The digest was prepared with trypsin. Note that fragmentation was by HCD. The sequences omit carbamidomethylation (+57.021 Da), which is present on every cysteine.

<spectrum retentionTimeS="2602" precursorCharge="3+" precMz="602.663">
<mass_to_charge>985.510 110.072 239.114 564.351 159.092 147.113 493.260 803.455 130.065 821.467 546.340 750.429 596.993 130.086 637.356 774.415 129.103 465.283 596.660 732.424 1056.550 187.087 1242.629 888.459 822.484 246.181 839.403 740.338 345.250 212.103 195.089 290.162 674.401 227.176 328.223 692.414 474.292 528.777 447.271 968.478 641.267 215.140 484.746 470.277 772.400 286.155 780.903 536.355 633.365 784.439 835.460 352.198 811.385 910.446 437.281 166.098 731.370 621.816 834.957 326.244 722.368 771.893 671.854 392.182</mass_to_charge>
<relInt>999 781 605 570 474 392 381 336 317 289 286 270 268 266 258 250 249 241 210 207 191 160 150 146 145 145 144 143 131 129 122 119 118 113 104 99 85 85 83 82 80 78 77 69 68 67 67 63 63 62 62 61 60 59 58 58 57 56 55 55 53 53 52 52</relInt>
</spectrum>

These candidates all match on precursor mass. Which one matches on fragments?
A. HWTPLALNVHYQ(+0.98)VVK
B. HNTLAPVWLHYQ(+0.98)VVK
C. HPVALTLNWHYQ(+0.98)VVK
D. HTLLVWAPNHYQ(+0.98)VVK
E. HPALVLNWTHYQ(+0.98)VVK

Choice D, HTLLVWAPNHYQ(+0.98)VVK. The b and y ion matches total 9 for A, 9 for B, 9 for C, 23 for D and 9 for E.

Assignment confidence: 99%
Identified fragments:
147.113 → y1
246.181 → y2
345.250 → y3
474.292 → y4
637.356 → y5
774.415 → y6
888.459 → y7
985.510 → y8
493.260 → y8²⁺
1056.550 → y9
528.777 → y9²⁺
1242.629 → y10
621.816 → y10²⁺
784.439 → y13²⁺
834.957 → y14²⁺
239.114 → b2
352.198 → b3
465.283 → b4
564.351 → b5
750.429 → b6
821.467 → b7
731.370 → b12²⁺
780.903 → b13²⁺
129.103 → y1-H2O
130.086 → y1-NH3
328.223 → y3-NH3
968.478 → y8-NH3
484.746 → y8-NH3²⁺
447.271 → b4-H2O
546.340 → b5-H2O
732.424 → b6-H2O
803.455 → b7-H2O
722.368 → b12-H2O²⁺
771.893 → b13-H2O²⁺
536.355 → a5
596.660 → p-H2O³⁺
212.103 → int. PN
215.140 → int. TL
227.176 → int. LL
286.155 → int. VW
326.244 → int. LLV
392.182 → int. YQ(+0.98)V
470.277 → int. LVWA
641.267 → int. PNHYQ(+0.98)
740.338 → int. PNHYQ(+0.98)V
110.072 → H immonium
159.092 → W immonium
596.993 → p-H2O³⁺ M+1
772.400 → b13-H2O²⁺ M+1
835.460 → y14²⁺ M+1